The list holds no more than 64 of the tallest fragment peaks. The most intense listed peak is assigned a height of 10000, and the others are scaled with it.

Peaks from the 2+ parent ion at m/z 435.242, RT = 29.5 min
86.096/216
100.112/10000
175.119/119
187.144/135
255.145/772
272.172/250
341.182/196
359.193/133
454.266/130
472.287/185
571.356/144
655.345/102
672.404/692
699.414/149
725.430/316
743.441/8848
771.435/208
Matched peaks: 655.345 = y5, 187.144 = a2, 86.096 = immonium L/I
Putative peptide: ITPFYTK
Probability: 60%
Measured neutral mass: 868.469 Da

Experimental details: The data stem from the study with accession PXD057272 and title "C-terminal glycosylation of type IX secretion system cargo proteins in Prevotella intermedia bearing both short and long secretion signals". The sample derives from Prevotella intermedia ATCC 25611 = DSM 20706. Sample conditions: strain: ATCC 25611; medium: brain-heart infusion and tryptic soy broth with hemin, vitamin K and cysteine; time: 24 h growth. For digestion, trypsin was used. Note that the instrument was Orbitrap Fusion Lumos.